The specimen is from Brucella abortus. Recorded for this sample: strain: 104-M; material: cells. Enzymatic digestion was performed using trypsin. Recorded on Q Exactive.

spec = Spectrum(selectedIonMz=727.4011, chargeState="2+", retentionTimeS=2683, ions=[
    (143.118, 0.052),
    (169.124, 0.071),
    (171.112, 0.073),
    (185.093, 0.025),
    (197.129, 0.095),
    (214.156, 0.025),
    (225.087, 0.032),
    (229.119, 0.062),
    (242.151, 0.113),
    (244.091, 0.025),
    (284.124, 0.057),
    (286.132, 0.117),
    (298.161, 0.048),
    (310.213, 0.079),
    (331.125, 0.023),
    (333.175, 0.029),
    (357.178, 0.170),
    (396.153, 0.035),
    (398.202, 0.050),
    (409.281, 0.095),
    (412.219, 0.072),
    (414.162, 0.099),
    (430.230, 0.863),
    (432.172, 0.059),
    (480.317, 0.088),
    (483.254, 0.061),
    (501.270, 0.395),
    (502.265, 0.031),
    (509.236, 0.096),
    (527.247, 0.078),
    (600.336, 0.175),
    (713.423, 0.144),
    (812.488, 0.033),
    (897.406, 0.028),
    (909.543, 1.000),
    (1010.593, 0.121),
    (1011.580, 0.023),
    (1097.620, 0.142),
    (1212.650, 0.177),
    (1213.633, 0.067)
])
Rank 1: AGIDSTPVIVAPGEK
Assignment confidence: 0.99
Molecular formula: C64H108N16O22
Monoisotopic mass: 1452.7824 Da
Matched intensity: 84%
Cleavages seen: 10 of 14
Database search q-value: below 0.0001
Source protein: 3-dehydroquinate synthase (aroB, Q57AM9)
Location: 70-84
Stretches of unproven order: A1-I3, G13-K15
Ion assignments:
333.175: y3
430.230: y4
501.270: y5
600.336: y6
713.423: y7
812.488: y8
909.543: y9
1010.593: y10
1097.620: y11
1212.650: y12
242.151: b3
357.178: b4
412.219: y4-H2O
483.254: y5-H2O
527.247: b6-H2O
214.156: a3
143.118: int(GI-CO)
171.112: int(GI)
197.129: int(PV)
229.119: int(ID)
284.124: int(PGE)
310.213: int(PVI)
409.281: int(PVIV)
480.317: int(PVIVA)